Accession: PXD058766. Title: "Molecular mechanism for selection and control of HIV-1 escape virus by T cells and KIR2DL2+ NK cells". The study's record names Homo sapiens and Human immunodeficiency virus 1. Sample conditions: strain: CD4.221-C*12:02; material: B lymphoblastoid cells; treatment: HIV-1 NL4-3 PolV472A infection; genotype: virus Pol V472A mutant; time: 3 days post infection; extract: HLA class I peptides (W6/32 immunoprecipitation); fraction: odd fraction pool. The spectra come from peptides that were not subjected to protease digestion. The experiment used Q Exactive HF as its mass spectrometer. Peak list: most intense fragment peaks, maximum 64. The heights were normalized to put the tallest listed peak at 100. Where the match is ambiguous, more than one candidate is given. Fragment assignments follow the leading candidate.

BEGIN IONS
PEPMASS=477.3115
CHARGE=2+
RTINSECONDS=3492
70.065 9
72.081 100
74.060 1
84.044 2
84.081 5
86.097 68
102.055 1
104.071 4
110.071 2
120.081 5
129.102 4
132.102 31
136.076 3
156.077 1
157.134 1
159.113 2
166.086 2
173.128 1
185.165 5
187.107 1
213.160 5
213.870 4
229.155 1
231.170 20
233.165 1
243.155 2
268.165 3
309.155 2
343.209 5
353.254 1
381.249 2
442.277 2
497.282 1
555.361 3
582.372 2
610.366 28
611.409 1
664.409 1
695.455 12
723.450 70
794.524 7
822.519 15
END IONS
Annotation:
70.065	P immonium
72.081	V immonium
86.097	L/I immonium
132.102	y1
159.113	a2
187.107	b2
213.160	y2-H2O
231.170	y2
268.165	int. PGI
343.209	b3
381.249	int. PGIL
497.282	b5
582.372	a6
610.366	b6
611.409	y6
695.455	a7
723.450	b7
794.524	a8
822.519	b8
Best candidate: SVRPGILVL, confident, 99%
Theoretical neutral mass: 952.6070 Da
Intensity explained: 87%
Bonds covered: 6 of 8
From protein: Ubiquitin-related modifier 1 (URM1, Q9BTM9)
Measured neutral mass: 952.608 Da
Stretches of unproven order: S1-V2, P4-G5